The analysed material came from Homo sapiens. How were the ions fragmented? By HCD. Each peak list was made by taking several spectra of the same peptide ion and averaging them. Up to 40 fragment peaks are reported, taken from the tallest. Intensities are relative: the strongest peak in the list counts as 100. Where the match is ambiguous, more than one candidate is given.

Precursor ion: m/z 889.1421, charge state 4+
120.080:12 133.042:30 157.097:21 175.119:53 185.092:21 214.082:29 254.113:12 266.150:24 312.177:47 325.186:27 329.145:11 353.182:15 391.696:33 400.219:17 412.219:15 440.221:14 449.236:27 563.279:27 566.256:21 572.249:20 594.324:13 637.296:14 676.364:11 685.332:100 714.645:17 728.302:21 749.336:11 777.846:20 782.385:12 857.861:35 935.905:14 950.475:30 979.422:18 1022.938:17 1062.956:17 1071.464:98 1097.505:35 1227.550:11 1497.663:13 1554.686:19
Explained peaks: y1 +R = 175.119; y2 +H = 312.177; y3 +H = 449.236; y4 +N = 563.279; y5 +L = 676.364; y9 = 1097.505; y13 = 1497.663; y13^2 = 749.336; y14 +G = 1554.686; y14^2 = 777.846; y15^2 +C(+57.02) = 857.861; y17^2 +GV = 935.905; y18^2 +S = 979.422; y19^2 +S = 1022.938; y20^2 +P = 1071.464; y20^3 = 714.645; b2 +SP = 185.092; b4 +VQ = 412.219; b5 +C(+57.02) = 572.249; b6 +L = 685.332; b7 +P = 782.385; b9 +PA = 950.475; y20-NH3^2 = 1062.956; b3-H2O = 266.150; a2 = 157.097; PVQ internal = 325.186; PSSG internal = 329.145; PPAS internal = 353.182; imm F = 120.080; imm C(cam) = 133.042
Peptide call: SPVQC(+57.02)LPPASSGC(+57.02)APSSGVC(+57.02)GPSSEGGC(+57.02)FLNHHR
Conf.: 0.98
Other candidates: none in contention
Mods: carbamidomethylation on C5, carbamidomethylation on C13, carbamidomethylation on C20 and carbamidomethylation on C28
Molecular formula: C145H225N47O50S4
Calculated monoisotopic mass: 3552.5391 Da
Intensity explained: 81%
Bond coverage: 19 of 33